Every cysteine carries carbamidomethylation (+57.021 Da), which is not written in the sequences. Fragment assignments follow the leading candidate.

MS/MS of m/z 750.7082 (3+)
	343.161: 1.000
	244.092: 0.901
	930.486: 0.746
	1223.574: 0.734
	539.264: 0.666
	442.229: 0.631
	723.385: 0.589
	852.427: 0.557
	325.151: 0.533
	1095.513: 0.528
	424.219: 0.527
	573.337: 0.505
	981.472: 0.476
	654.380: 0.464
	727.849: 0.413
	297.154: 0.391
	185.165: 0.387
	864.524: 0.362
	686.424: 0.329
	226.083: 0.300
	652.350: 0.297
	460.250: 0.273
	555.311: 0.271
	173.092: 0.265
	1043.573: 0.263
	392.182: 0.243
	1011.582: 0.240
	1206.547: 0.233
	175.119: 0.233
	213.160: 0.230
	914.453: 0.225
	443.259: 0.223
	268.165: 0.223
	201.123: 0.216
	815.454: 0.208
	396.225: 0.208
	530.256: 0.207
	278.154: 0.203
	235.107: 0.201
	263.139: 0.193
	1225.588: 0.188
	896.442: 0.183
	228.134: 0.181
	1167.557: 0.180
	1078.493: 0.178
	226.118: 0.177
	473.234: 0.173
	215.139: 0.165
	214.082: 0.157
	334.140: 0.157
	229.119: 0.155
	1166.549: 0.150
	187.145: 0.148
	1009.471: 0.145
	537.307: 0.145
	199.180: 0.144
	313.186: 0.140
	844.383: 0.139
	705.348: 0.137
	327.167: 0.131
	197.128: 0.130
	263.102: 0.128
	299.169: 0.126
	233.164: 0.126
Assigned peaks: 278.154 y2 +MK; 539.264 y4 +NF; 652.350 y5 +L; 723.385 y6 +A; 852.427 y7 +E; 981.472 y8 +E; 1095.513 y9 +N; 1166.549 y10 +A; 1223.574 y11 +G; 244.092 b2 +EN; 343.161 b3 +V; 442.229 b4 +V; 555.311 b5 +I; 914.453 b10; 1078.493 y9-17; 1206.547 y11-17; 226.083 b2-18; 325.151 b3-18; 424.219 b4-18; 537.307 b5-18; 896.442 b10-18; 185.165 int. VI-28; 201.123 int. IS; 213.160 int. VI; 228.134 int. LN; 299.169 int. ALN; 313.186 int. NVV; 1167.557 y10 iso1
ID: ENVVISTGGGLGANEEALNFMK, probability 99%
Modifications: none; Formula: C96H156N26O34S; Monoisotopic mass: 2249.0998 Da; Bond coverage: 14 of 21; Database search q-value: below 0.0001; From protein: Shikimate kinase (aroK, O67925); Protein positions: 70-91; Taxon: Aquifex aeolicus; Observed mass: 2249.103 Da; Order not shown by the fragments: E1-N2, S6-G10, N19-F20, M21-K22

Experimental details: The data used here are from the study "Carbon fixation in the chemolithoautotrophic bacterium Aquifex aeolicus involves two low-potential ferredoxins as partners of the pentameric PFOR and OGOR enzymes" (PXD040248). Species: Aquifex aeolicus. Cells lysed, total soluble and membrane proteins solubilised in 5% SDS, trypsin digested on S-Trap micro columns; nano-LC C18 (EASY-spray) on Q Exactive Plus, top-10 data-dependent acquisition, Proteome Discoverer/Sequest search. The digestion used trypsin. Method used for fragmentation: HCD.